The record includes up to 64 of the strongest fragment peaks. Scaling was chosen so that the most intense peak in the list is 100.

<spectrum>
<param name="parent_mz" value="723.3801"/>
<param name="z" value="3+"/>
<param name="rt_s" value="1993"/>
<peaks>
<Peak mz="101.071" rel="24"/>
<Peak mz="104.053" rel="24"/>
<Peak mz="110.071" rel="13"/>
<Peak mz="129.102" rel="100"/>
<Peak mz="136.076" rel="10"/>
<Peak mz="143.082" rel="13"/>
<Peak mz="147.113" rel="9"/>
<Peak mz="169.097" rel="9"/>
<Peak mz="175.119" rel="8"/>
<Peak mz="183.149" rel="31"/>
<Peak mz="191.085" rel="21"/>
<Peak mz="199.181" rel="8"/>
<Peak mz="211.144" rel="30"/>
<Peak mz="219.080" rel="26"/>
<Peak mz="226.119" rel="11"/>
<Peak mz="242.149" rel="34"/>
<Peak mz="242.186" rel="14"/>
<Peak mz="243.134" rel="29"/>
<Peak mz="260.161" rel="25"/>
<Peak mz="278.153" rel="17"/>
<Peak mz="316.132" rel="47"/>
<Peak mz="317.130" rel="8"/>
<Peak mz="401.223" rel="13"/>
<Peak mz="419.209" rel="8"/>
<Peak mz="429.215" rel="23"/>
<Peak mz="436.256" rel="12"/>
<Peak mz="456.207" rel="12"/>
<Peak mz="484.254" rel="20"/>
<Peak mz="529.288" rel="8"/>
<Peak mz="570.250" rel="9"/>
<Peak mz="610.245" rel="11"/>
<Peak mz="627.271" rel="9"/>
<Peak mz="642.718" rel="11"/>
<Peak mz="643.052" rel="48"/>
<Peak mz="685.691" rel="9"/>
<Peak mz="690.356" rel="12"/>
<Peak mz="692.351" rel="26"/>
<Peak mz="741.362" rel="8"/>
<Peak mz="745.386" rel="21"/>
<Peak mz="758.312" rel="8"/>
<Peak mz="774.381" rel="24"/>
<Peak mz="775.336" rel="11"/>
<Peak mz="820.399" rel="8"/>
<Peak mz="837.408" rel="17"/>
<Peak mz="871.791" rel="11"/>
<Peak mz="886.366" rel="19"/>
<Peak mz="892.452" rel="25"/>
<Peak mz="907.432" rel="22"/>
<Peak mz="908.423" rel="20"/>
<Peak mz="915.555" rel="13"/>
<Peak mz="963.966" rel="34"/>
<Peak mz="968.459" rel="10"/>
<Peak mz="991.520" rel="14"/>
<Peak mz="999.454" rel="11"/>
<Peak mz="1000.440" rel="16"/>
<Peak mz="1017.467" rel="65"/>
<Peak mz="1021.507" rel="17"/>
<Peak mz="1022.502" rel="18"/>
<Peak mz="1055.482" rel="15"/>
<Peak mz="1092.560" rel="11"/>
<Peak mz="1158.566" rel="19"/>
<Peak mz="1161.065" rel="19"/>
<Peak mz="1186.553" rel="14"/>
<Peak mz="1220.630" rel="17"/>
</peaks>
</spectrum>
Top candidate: LKINAFHWHLTDYPAWR [0.75] or LKLNAFHWHLTDYPAWR [0.20]
Annotated peaks (first sequence): 175.12 y1 | 529.29 y4 | 692.35 y5 | 908.42 y7 | 1021.51 y8 | 1158.57 y9 | 741.36 y11++ | 907.43 y14++ | 963.97 y15++ | 242.19 b2 | 110.07 imm. H | 136.08 imm. Y | 1022.50 y8 isotope
Probable second peptide in the scan: LLGATVFPIESGSR (2+), giving 745.39 y7 | 892.45 y8 | 991.52 y9 | 1092.56 y10 | 1220.63 y12

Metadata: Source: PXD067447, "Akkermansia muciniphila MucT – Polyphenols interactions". organism=Akkermansia muciniphila ATCC BAA-835. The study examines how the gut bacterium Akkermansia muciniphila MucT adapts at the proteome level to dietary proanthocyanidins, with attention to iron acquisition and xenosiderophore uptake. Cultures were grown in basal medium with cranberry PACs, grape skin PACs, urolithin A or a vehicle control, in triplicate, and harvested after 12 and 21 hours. Sample details: strain: MucT (ATCC BAA-835); material: cells; medium: basal medium; treatment: vehicle control; time: 21 h. Proteolytic enzyme: trypsin. Which instrument and fragmentation? Orbitrap Exploris 480 and HCD.